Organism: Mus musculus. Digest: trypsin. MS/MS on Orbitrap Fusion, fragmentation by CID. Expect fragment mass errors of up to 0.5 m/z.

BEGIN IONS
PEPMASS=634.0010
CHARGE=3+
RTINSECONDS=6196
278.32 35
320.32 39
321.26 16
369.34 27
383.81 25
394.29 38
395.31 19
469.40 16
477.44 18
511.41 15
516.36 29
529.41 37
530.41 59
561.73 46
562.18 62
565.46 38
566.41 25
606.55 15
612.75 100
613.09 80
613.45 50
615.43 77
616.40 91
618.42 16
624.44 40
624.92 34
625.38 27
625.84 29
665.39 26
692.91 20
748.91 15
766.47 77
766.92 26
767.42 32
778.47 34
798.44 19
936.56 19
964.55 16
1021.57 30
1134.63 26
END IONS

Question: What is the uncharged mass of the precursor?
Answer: 1898.981 Da, i.e. (m/z − 1.00728) × 3.

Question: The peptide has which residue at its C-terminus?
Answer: Arginine, symbol R.

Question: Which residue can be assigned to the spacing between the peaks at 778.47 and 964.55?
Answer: The gap amounts to 186.08; the matching residue is tryptophan (W) at residue mass 186.08.

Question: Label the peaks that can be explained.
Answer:
  369.34 y3
  516.36 y4
  766.47 y6
  383.81 y6(2+)
  936.56 y8
  562.18 y9(2+)
  618.42 y10(2+)
  665.39 b4
  778.47 b5
  964.55 b6
  1021.57 b7
  511.41 b7(2+)
  1134.63 b8
  692.91 b10(2+)

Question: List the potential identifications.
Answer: [iTRAQ8plex]-SSGELWGIHLM[Oxidation]PPR
Match confidence: 99%
Alternative assignments: -

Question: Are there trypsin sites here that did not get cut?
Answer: No.